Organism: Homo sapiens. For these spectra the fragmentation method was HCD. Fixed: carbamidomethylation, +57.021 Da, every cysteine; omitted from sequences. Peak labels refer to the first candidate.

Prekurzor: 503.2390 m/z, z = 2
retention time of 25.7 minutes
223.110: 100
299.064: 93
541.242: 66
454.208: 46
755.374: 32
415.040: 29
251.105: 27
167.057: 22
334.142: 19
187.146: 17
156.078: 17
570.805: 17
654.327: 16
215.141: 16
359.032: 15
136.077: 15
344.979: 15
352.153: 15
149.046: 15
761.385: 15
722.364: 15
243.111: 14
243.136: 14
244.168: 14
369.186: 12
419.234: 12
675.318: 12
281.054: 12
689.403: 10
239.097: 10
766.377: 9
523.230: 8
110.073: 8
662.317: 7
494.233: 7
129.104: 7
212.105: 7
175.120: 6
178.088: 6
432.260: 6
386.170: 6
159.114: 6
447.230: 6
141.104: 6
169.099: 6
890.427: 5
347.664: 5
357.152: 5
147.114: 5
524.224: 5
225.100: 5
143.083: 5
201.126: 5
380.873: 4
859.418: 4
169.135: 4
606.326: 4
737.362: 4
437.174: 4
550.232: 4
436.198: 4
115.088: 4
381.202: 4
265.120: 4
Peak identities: 156.08 [y_1 +H], 243.11 [y_2 +S], 357.15 [y_3 +N], 454.21 [y_4 +P], 541.24 [y_5 +S], 654.33 [y_6 +I], 755.37 [y_7 +T], 251.11 [b_2 +SY], 352.15 [b_3 +T], 225.10 [y_2-18], 436.20 [y_4-18], 523.23 [y_5-18], 737.36 [y_7-18], 369.19 [y_7-18^2+], 334.14 [b_3-18], 447.23 [b_4-18], 223.11 [a_2], 494.23 [p-18^2+], 187.15 [internal-TI-28], 201.13 [internal-IS], 212.11 [internal-PN], 215.14 [internal-TI], 265.12 [internal-YT], 386.17 [internal-SPNS], 110.07 [H immonium], 136.08 [Y immonium]
What it could be:
1. SYTISPNSH: 99%
PTMs: none
Calculated mass: 1004.4563 Da
Mass error: +7.1 ppm
Backbone bonds with an ion: 7 of 8
Protein match: Protocadherin beta-11 (PCDHB11, Q9Y5F2)
Protein positions: 169-177
Organism: Homo sapiens